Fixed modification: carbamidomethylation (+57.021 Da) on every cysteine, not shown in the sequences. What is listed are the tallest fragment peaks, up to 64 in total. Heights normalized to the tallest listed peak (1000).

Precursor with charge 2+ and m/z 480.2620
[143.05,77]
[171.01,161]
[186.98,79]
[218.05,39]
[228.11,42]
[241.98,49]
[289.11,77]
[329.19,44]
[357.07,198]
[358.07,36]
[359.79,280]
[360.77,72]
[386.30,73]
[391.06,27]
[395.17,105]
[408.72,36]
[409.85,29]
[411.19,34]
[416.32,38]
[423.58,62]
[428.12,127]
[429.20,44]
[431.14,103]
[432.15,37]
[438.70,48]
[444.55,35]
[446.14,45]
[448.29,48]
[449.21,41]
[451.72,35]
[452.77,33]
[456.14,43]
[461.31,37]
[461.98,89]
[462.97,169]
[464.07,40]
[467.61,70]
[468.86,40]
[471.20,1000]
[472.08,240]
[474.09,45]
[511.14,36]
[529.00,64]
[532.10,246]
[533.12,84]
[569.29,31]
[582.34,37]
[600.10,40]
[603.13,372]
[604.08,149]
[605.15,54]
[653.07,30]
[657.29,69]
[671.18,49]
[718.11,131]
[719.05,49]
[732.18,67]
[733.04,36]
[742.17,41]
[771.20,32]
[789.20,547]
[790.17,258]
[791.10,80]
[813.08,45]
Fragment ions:
  471.20 precursor-H2O 2+
  789.20 y9
  603.13 y7
  790.17 y9 iso1
  532.10 y6
  357.07 b4
  171.01 b2
  604.08 y7 iso1
  428.12 b5
  395.17 y9 2+
  431.14 y5
  533.12 y6 iso1
  143.05 a2
  289.11 y3
  671.18 b8
  429.20 b5 iso1
  228.11 b3
  742.17 b9
  600.10 b7
  218.05 y2
  432.15 y5 iso1
  358.07 b4 iso1
  511.14 b6-H2O
  771.20 y9-H2O
Top candidate: GLGEATAAAAK, 0.99
Modifications: none
Molecular formula: C40H70N12O15
Theoretical neutral mass: 958.5084 Da
Mass error: +1.1 ppm
Bond coverage: 8 of 10
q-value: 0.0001

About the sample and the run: The digesting enzyme was trypsin. Method used for fragmentation: CID. The fragment scans are low resolution (about ±0.5 m/z).